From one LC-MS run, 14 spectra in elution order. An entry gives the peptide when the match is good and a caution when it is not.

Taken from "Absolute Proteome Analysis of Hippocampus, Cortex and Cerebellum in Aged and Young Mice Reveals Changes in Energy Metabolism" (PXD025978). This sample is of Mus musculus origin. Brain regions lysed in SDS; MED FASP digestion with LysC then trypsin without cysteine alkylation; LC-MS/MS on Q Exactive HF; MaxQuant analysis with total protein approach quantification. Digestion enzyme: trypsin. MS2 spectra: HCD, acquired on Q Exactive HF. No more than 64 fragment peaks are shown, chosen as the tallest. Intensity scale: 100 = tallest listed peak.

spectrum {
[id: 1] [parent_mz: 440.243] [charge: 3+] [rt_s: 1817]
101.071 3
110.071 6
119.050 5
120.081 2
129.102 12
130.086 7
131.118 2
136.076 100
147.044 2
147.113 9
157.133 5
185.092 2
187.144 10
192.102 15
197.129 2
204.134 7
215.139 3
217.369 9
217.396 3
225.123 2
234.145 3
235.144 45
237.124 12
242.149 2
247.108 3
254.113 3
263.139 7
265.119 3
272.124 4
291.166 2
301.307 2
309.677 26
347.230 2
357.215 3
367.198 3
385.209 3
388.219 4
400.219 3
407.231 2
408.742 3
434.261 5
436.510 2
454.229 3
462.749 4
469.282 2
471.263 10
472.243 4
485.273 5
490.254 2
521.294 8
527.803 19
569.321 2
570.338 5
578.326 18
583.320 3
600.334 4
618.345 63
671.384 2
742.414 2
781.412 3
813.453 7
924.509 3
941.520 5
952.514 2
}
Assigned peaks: 147.113 y1 +K | 204.134 y2 +G | 291.166 y3 +S | 388.219 y4 +P | 485.273 y5 +P | 742.414 y7 +RT | 813.453 y8 +A | 407.231 y8^2+ | 941.520 y9 +Q | 471.263 y9^2+ | 527.803 y10^2+ +L | 578.326 y11^2+ +T | 265.119 b2 +YT | 367.198 b6^2+ | 129.102 y1-18 | 130.086 y1-17 | 462.749 y9-17^2+ | 569.321 y11-18^2+ | 247.108 b2-18 | 237.124 a2 | 185.092 internal PS | 187.144 internal TL-28 | 197.129 internal TL-18 | 215.139 internal TL | 242.149 internal LQ | 101.071 Q immonium | 136.076 Y immonium
Interpretation: YTLQARTPPSGK
Reliability: 99%
Alternative assignments: n/a
Mods: none; Share of listed intensity explained: 50%
Probable second peptide in the scan: VYPSSLSK (2+, m/z 440.74): 234.145 y2 | 263.139 b2 | 347.230 y3 | 434.261 y4 | 521.294 y5 | 618.345 y6 | 781.412 y7

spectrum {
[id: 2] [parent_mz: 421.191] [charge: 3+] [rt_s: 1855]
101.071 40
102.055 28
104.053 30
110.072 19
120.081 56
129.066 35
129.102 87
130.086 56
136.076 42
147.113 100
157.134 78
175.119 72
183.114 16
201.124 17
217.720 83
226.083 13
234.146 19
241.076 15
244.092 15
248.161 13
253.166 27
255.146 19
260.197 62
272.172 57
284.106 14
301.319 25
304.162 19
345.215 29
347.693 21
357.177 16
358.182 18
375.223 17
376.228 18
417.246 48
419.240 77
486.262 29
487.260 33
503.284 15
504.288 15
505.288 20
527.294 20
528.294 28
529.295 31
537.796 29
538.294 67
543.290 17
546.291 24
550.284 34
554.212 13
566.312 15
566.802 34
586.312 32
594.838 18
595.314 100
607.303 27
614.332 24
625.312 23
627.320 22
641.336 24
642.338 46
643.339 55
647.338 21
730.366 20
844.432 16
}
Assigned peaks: 175.119 y1 +R | 272.172 y2 +P | 419.240 y3 +F | 550.284 y4 +M | 607.303 y5 +G | 129.066 b2 +GA | 554.212 b6 | 255.146 y2-17 | 101.071 a2 | 104.053 M immonium | 110.072 H immonium | 120.081 F immonium
Interpretation: GACHGQTGMFPR
Reliability: 99%
Alternative assignments: n/a
Mods: none; Share of listed intensity explained: 22%

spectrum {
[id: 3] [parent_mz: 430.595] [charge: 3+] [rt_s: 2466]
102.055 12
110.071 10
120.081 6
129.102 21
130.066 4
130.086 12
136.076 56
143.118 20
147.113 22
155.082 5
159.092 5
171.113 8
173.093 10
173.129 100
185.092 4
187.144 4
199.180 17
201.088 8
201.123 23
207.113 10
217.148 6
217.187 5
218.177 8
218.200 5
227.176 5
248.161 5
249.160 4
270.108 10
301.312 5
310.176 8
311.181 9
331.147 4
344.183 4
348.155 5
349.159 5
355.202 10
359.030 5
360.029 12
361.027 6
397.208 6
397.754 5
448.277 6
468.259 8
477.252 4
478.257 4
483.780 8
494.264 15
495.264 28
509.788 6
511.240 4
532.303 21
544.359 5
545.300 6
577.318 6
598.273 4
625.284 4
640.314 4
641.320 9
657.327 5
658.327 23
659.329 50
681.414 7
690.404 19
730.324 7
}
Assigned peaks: 147.113 y1 +K | 544.359 y4 +QIR | 681.414 y5 +H | 397.754 y6^2+ +I | 483.780 y8^2+ +GD | 532.303 y9^2+ +P | 227.176 b2 +LL | 129.102 y1-18 | 130.086 y1-17 | 199.180 a2 | 110.071 H immonium
Interpretation: LLPGDIHQIRK
Reliability: 99%
Alternative assignments: n/a
Mods: none; Share of listed intensity explained: 18%

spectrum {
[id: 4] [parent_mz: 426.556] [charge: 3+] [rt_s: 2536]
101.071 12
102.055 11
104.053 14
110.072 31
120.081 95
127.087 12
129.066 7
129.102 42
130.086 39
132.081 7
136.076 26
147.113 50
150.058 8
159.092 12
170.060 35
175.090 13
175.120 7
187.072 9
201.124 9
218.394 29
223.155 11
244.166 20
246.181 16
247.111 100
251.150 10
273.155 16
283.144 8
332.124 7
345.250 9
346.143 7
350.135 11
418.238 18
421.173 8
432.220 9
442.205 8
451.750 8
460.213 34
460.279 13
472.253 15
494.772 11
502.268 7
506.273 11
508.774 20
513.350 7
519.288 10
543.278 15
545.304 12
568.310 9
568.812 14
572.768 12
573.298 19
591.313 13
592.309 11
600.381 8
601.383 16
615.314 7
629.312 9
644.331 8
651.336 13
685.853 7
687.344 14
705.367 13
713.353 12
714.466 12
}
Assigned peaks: 147.113 y1 +K | 246.181 y2 +V | 345.250 y3 +V | 460.279 y4 +D | 591.313 y5 +M | 705.367 y6 +N | 460.213 b4 | 573.298 b5 +L | 687.344 b6 +N | 129.102 y1-18 | 130.086 y1-17 | 442.205 b4-18 | 432.220 a4 | 545.304 a5 | 346.143 internal MDV | 102.055 E immonium | 104.053 M immonium
Interpretation: SRESLNMDVVK
Reliability: 99%
Alternative assignments: n/a
Mods: none; Share of listed intensity explained: 30%

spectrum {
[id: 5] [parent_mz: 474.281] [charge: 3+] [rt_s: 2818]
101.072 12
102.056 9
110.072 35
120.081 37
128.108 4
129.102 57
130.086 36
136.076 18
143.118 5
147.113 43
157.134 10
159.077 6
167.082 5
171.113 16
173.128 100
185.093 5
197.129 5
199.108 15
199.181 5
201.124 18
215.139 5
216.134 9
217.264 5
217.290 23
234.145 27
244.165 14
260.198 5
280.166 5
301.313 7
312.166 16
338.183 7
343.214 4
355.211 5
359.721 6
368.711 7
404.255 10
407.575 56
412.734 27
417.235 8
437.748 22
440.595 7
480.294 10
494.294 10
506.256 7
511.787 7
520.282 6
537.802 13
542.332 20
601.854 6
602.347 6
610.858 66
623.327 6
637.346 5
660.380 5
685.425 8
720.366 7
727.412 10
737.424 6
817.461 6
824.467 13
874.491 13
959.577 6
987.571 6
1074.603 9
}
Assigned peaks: 147.113 y1 +K | 234.145 y2 +S | 404.255 y4 +GL | 685.425 y7 +PLA | 343.214 y7^2+ | 542.332 y10^2+ +ERI | 610.858 y11^2+ +H | 407.575 y11^3+ | 440.595 y12^3+ +V | 201.124 b2 +TV | 338.183 b3 +H | 623.327 b5 +ER | 312.166 b5^2+ | 368.711 b6^2+ +I | 417.235 b7^2+ +P | 1074.603 b10 +LAG | 537.802 b10^2+ | 129.102 y1-18 | 130.086 y1-17 | 216.134 y2-18 | 601.854 y11-18^2+ | 602.347 y11-17^2+ | 173.128 a2 | 143.118 internal GL-28 | 171.113 internal GL | 102.056 E immonium | 110.072 H immonium
Interpretation: TVHERIPLAGLSK
Reliability: 99%
Alternative assignments: n/a
Mods: none; Share of listed intensity explained: 63%

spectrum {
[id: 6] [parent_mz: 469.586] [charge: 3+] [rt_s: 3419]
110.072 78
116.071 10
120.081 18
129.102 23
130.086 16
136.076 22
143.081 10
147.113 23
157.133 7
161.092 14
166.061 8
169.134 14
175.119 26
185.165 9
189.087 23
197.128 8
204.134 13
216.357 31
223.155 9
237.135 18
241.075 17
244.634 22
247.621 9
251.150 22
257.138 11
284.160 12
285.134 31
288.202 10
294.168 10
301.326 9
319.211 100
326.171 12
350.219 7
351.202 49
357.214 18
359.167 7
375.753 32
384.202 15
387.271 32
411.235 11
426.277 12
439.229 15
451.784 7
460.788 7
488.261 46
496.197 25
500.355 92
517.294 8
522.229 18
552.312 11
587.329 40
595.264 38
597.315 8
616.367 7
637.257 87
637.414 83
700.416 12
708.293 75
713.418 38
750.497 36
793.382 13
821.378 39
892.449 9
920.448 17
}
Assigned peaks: 147.113 y1 +K | 517.294 y4 +ELQ | 616.367 y5 +V | 713.418 y6 +P | 357.214 y6^2+ | 241.075 b2 +HC | 496.197 b5 +PSA | 595.264 b6 +V | 129.102 y1-18 | 130.086 y1-17 | 110.072 H immonium
Interpretation: HCPSAVVPVELQK
Reliability: 99%
Alternative assignments: n/a
Mods: none; Share of listed intensity explained: 19%
Probable second peptide in the scan: DRSYDALVHFGK (3+, m/z 469.90): 204.134 y2 | 351.202 y3 | 359.167 b3 | 488.261 y4 | 522.229 b4 | 587.329 y5 | 637.257 b5 | 700.416 y6 | 708.293 b6 | 821.378 b7 | 920.448 b8

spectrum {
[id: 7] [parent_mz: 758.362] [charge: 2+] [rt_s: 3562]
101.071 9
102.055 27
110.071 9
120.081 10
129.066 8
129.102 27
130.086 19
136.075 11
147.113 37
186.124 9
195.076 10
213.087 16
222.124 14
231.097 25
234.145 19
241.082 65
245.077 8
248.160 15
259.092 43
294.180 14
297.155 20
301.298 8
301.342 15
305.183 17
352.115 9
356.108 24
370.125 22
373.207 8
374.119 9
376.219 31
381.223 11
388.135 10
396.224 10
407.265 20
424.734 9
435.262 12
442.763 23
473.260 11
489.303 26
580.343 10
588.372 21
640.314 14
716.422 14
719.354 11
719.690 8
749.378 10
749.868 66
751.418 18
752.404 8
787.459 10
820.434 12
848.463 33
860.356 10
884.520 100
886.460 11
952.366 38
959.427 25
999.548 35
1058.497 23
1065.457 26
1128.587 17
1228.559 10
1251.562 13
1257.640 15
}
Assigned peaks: 147.113 y1 +K | 234.145 y2 +S | 305.183 y3 +A | 376.219 y4 +A | 489.303 y5 +L | 588.372 y6 +V | 787.459 y8 +AQ | 884.520 y9 +P | 442.763 y9^2+ | 999.548 y10 +D | 1128.587 y11 +E | 1257.640 y12 +E | 259.092 b2 +EE | 388.135 b3 +E | 129.102 y1-18 | 130.086 y1-17 | 241.082 b2-18 | 370.125 b3-18 | 102.055 a1 | 231.097 a2 | 213.087 internal DP | 245.077 internal ED | 297.155 internal PAQ | 356.108 internal EED-18 | 374.119 internal EED | 396.224 internal PAQV | 580.343 internal PAQVLA | 101.071 Q immonium
Interpretation: EEEEDPAQVLAASK
Reliability: 99%
Alternative assignments: n/a
Mods: none; Share of listed intensity explained: 56%

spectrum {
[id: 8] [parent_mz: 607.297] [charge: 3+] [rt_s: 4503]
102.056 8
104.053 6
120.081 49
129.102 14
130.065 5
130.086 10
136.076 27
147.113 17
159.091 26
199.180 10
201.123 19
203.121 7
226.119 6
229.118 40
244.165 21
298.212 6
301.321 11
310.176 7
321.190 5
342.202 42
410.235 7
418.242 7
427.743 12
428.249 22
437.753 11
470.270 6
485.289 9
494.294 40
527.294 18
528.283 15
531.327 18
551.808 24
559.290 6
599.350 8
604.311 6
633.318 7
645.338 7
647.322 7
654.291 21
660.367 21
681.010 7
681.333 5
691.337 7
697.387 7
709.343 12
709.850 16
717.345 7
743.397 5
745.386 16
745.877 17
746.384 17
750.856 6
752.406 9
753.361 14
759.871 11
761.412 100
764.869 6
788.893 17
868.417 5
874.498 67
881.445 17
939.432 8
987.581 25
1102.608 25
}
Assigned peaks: 147.113 y1 +K | 654.291 y5 | 753.361 y6 +V | 939.432 y7 +W | 470.270 b4 | 527.294 b5 +G | 752.406 b7 +PQ | 881.445 b8 +E | 129.102 y1-18 | 130.086 y1-17 | 102.056 E immonium | 120.081 F immonium | 159.091 W immonium
Interpretation: LRAEGPQEWVFQECK
Reliability: 99%
Alternative assignments: n/a
Mods: none; Share of listed intensity explained: 21%

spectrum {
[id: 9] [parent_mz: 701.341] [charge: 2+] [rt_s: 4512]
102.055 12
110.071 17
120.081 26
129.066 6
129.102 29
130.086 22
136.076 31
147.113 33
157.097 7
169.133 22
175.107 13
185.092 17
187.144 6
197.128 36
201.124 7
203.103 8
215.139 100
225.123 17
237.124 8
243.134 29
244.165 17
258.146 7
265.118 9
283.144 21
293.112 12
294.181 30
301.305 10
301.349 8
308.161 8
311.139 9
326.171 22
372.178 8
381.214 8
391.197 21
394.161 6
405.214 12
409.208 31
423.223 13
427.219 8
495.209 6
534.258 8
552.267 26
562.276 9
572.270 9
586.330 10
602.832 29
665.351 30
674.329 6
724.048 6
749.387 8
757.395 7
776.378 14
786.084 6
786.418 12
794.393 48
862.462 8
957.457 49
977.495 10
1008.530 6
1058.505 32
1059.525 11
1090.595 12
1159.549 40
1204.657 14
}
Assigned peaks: 147.113 y1 +K | 294.181 y2 +F | 423.223 y3 +E | 552.267 y4 +E | 665.351 y5 +I | 794.393 y6 +E | 957.457 y7 +Y | 1058.505 y8 +T | 1159.549 y9 +T | 243.134 b2 +EL | 129.102 y1-18 | 130.086 y1-17 | 405.214 y3-18 | 534.258 y4-18 | 776.378 y6-18 | 225.123 b2-18 | 326.171 b3-18 | 427.219 b4-18 | 102.055 a1 | 215.139 a2 | 175.107 internal TT-28 | 185.092 internal TT-18 | 203.103 internal TT | 237.124 internal TY-28 | 265.118 internal TY | 293.112 internal YE | 372.178 internal EIE | 394.161 internal TYE | 495.209 internal TTYE | 120.081 F immonium | 136.076 Y immonium
Interpretation: ELTTYEIEEFK
Reliability: 99%
Alternative assignments: n/a
Mods: none; Share of listed intensity explained: 64%

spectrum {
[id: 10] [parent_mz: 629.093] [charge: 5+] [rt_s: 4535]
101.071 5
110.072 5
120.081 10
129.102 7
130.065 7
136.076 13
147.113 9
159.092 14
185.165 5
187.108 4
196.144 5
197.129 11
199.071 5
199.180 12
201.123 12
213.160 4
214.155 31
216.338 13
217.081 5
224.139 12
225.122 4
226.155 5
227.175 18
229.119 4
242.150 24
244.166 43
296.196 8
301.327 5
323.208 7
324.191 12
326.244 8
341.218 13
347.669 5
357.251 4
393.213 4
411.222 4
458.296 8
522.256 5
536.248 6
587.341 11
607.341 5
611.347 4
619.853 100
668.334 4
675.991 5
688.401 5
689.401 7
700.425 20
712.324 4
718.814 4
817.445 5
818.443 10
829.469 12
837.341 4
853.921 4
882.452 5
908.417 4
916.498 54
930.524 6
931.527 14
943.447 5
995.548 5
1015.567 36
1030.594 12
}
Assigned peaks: 147.113 y1 +K | 668.334 y11^2+ | 536.248 b4 | 837.341 b6 +WD | 718.814 b11^2+ | 129.102 y1-18 | 101.071 Q immonium | 110.072 H immonium | 136.076 Y immonium | 159.092 W immonium
Interpretation: SREYWDYEAHVPSWGNQDDYQLVRK
Reliability: 60%
Alternative assignments: n/a
Probable second peptide in the scan: QLVSELETLPK (2+, m/z 628.86): 242.150 b2 | 244.166 y2 | 341.218 b3 | 357.251 y3 | 458.296 y4 | 587.341 y5 | 700.425 y6 | 829.469 y7 | 916.498 y8 | 1015.567 y9

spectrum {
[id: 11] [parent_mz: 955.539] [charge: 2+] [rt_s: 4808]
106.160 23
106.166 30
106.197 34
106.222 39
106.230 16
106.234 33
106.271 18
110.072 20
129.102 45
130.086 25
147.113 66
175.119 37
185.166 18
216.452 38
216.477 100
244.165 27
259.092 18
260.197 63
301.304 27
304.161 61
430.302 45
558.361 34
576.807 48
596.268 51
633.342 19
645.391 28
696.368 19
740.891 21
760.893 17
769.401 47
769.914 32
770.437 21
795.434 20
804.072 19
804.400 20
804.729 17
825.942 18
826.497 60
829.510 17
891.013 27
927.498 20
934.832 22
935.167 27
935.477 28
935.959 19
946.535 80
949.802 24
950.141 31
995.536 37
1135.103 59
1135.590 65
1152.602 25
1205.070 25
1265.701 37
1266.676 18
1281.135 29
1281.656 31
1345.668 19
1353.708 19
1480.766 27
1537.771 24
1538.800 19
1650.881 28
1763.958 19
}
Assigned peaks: 147.113 y1 +K | 260.197 y2 +L | 430.302 y4 +GL | 558.361 y6 +GA | 645.391 y7 +S | 829.510 y9 +AL | 826.497 y17^2+ | 891.013 y18^2+ +E | 259.092 b2 +EE | 696.368 b6 | 795.434 b7 +V | 1152.602 b11 | 576.807 b11^2+ | 633.342 b12^2+ +L | 1480.766 b15 +SGA | 740.891 b15^2+ | 769.401 b16^2+ +G | 1650.881 b17 +L | 825.942 b17^2+ | 1763.958 b18 +L | 129.102 y1-18 | 130.086 y1-17 | 760.893 b16-17^2+ | 946.535 precursor-18^2+
Interpretation: EELPRAVGTQALSGAGLLK
Reliability: 99%
Alternative assignments: n/a
Mods: none; Share of listed intensity explained: 40%

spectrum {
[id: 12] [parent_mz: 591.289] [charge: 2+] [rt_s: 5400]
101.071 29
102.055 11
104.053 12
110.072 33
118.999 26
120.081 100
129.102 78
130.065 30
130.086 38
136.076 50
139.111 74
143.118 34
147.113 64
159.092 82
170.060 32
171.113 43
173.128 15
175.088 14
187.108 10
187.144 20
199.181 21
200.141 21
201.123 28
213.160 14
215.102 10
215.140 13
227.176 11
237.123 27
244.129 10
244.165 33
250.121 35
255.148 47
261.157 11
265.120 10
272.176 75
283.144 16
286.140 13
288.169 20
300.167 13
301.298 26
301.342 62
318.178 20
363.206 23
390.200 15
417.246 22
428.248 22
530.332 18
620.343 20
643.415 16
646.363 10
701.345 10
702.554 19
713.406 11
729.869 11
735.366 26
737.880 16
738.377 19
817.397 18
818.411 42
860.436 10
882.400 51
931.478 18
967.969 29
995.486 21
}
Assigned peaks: 147.113 y1 +K | 250.121 y2 +C | 363.206 y3 +L | 620.343 y6 +GTV | 735.366 y7 +D | 882.400 y8 +M[Oxidation] | 995.486 y9 +L | 300.167 b2 +WL | 129.102 y1-18 | 130.086 y1-17 | 272.176 a2 | 104.053 M immonium | 159.092 W immonium
Interpretation: WLM[Oxidation]DGTVLCK
Reliability: 99%
Alternative assignments: n/a
Mods: oxidation on M3; Share of listed intensity explained: 30%

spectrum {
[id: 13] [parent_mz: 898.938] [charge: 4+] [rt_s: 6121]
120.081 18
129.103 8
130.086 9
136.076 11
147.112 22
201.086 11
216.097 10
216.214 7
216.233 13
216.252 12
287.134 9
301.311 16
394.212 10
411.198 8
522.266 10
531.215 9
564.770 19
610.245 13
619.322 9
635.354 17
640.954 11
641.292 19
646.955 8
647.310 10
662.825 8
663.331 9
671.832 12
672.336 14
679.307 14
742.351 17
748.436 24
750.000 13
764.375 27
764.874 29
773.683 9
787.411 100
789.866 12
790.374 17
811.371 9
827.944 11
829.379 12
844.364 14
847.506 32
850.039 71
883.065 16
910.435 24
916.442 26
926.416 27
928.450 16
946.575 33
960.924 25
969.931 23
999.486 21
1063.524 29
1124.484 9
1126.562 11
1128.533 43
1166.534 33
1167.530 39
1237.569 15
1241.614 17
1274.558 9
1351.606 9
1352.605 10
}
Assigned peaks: 147.112 y1 +K | 522.266 y4 +NNF | 635.354 y5 +L | 748.436 y6 +I | 847.506 y7 +V | 946.575 y8 +V | 827.944 y15^2+ | 531.215 b5 | 789.866 b13^2+ | 926.416 b16^2+ +GTD | 969.931 b17^2+ +S | 646.955 b17^3+ | 679.307 b18^3+ +P | 1124.484 b20^2+ +PD | 750.000 b20^3+ | 773.683 b21^3+ +A | 1274.558 b23^2+ +ND | 850.039 b23^3+ | 883.065 b24^3+ +V | 129.103 y1-18 | 130.086 y1-17 | 999.486 y19-17^2+ | 960.924 b17-18^2+ | 610.245 internal PPDAND | 120.081 F immonium | 136.076 Y immonium | 790.374 b13^2+ M+1
Interpretation: GRSDDIYRIYSHDGTDSPPDANDVVVILNNFK
Reliability: 90%
Alternative assignments: n/a
Mods: none; Share of listed intensity explained: 42%
Probable second peptide in the scan: AYHEQLSVAEITNACFEPANQMVK (3+, m/z 898.43): 619.322 y5 | 742.351 b6 | 787.411 y7 | 829.379 b7 | 928.450 b8 | 1063.524 y9 | 1128.533 b10 | 1166.534 y10 | 1237.569 y11 | 1241.614 b11 | 1351.606 y12

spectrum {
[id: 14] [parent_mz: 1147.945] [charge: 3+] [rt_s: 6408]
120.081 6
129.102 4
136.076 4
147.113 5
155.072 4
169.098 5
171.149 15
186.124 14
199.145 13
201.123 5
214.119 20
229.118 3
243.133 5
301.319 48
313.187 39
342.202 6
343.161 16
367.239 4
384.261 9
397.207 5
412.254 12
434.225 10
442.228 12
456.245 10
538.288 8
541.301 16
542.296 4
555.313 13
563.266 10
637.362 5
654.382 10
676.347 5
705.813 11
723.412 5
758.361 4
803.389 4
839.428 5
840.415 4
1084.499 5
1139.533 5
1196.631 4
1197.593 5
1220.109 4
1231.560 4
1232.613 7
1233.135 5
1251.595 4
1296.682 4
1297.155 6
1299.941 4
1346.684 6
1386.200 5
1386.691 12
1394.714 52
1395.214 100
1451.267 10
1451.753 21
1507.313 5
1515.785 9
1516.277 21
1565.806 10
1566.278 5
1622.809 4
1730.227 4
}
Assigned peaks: 147.113 y1 +K | 434.225 y4 +TEG | 563.266 y5 +E | 676.347 y6 +I | 839.428 y7 +Y | 1084.499 y9 +NM | 1197.593 y10 +L | 1196.631 y20^2+ | 1296.682 y22^2+ +EA | 1394.714 y24^2+ +PV | 1451.267 y25^2+ +L | 1515.785 y26^2+ +E | 199.145 b2 +VV | 313.187 b3 +N | 412.254 b4 +V | 541.301 b5 +E | 654.382 b6 +L | 129.102 y1-18 | 186.124 y2-18 | 1386.200 y24-17^2+ | 637.362 b6-17 | 171.149 a2 | 384.261 a4 | 342.202 internal VEL | 343.161 internal NVE | 397.207 internal PVEA | 442.228 internal VNVE | 456.245 internal NVEL | 136.076 Y immonium | 1386.691 y24-17^2+ M+1 | 1395.214 y24^2+ M+1 | 1516.277 y26^2+ M+1
Interpretation: VVNVELPVEANLVWQLGRDLLNMYIETEGK
Reliability: 90%
Alternative assignments: n/a
Mods: none; Share of listed intensity explained: 65%